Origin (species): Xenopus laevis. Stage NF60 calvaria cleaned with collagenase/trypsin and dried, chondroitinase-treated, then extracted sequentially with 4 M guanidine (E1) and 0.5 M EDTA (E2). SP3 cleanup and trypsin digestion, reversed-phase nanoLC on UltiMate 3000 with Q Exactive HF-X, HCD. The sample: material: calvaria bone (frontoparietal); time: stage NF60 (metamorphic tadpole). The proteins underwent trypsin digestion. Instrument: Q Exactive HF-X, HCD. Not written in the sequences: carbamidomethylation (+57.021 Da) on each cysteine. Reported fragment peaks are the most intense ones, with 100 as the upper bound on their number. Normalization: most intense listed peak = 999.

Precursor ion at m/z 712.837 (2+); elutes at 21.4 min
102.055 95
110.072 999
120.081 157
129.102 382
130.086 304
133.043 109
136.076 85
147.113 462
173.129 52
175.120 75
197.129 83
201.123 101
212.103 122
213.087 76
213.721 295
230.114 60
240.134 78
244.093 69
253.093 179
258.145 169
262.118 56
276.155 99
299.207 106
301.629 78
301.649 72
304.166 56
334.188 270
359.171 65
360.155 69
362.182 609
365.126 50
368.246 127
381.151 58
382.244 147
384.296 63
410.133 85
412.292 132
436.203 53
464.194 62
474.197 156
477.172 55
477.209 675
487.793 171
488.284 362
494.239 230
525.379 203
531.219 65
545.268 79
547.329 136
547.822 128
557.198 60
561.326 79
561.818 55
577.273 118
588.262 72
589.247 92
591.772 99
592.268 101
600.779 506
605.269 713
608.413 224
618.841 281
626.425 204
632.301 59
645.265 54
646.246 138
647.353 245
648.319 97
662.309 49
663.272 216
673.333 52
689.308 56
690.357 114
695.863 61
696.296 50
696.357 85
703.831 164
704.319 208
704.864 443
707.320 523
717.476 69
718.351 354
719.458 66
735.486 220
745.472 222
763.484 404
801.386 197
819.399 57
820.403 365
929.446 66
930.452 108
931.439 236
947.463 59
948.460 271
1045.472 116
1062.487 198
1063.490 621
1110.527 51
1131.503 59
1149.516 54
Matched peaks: 102.055 is immonium E; 110.072 is immonium H; 129.102 is y1-H2O; 130.086 is y1-NH3; 147.113 is y1; 197.129 is a2; 212.103 is internal TQ-H2O; 230.114 is internal TQ; 244.093 is internal DQ; 253.093 is internal HD; 258.145 is y2-H2O; 276.155 is y2; 334.188 is a3; 362.182 is b3; 381.151 is internal HDQ; 477.209 is b4; 494.239 is internal IHDQ; 577.273 is a5; 588.262 is y5-H2O; 589.247 is y5-NH3; 591.772 is y10-H2O++; 592.268 is y10-NH3++; 600.779 is y10++; 605.269 is b5; 648.319 is y11-H2O++; 689.308 is y6-H2O; 690.357 is a6; 703.831 is prec-H2O++; 704.319 is prec-NH3++; 707.320 is y6; 718.351 is b6; 801.386 is b7-H2O; 819.399 is b7; 820.403 is y7; 929.446 is b8-H2O; 930.452 is y8-H2O; 931.439 is y8-NH3; 947.463 is b8; 948.460 is y8; 1062.487 is b9; 1063.490 is y9; 1131.503 is b10-H2O; 1149.516 is b10
Best match: (pyro)-QIHDQLTQDSEK
Reliability: secure, 99%
Competing matches: -
PTMs: cyclisation to pyroglutamate on the N-terminus; Formula: C59H93N17O24; Calculated mass: 1423.6579 Da; Matched intensity: 59%; Bonds covered: 10 of 11; Residues the ladder does not order: Q1-I2